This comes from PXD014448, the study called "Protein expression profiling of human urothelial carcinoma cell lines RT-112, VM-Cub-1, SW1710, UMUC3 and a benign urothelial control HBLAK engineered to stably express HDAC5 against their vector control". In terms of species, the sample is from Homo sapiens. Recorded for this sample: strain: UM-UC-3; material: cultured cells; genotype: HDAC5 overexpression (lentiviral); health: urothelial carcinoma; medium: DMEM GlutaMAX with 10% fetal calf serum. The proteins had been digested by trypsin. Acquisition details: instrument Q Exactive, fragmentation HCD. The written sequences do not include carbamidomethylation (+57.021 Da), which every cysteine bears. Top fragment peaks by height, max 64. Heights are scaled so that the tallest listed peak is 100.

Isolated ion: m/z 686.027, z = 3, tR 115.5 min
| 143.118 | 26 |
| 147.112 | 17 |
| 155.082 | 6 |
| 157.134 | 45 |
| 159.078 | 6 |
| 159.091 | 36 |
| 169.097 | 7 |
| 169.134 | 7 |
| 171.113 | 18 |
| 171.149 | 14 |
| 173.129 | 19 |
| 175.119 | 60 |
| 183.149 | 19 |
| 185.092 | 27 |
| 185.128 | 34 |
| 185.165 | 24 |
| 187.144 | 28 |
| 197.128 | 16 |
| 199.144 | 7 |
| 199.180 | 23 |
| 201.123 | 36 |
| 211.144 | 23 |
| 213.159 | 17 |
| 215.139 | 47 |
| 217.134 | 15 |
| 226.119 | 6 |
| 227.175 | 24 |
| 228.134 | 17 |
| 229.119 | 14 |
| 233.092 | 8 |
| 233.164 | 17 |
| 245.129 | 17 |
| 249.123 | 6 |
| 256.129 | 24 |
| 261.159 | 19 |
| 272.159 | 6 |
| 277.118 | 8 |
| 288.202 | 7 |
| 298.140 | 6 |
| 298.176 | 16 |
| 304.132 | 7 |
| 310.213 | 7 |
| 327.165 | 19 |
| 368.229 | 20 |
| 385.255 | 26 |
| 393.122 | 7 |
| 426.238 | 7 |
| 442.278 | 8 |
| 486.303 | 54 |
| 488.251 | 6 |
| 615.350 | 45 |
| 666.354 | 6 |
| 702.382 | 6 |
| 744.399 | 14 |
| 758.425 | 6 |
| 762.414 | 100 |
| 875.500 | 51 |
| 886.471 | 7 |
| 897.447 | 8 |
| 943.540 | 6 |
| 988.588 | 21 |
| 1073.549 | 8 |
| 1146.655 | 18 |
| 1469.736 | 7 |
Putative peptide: ALMTAVCYSAIIFETPLR
Posterior probability: 99%
Monoisotopic mass: 2055.0533 Da; Order not fixed by the main ion series: A1-L2, M3-A5, C7-Y8, S9-A10
Peak assignments: 762.414 -> y6 | 175.119 -> y1 | 486.303 -> y4 | 875.500 -> y7 | 615.350 -> y5 | 157.134 -> a2 | 185.128 -> b2 | 385.255 -> y3 | 143.118 -> int AV-CO | 227.175 -> int II | 199.180 -> int II-CO | 211.144 -> int PL | 988.588 -> y8 | 368.229 -> y3-NH3 | 183.149 -> int PL-CO | 261.159 -> int IF | 171.113 -> int AV | 1146.655 -> y10 | 233.164 -> int IF-CO | 245.129 -> int LM | 744.399 -> y6-H2O | 277.118 -> int FE | 1469.736 -> y12 | 304.132 -> int MTA | 288.202 -> y2 | 272.159 -> int TAV | 488.251 -> b5 | 249.123 -> int FE-CO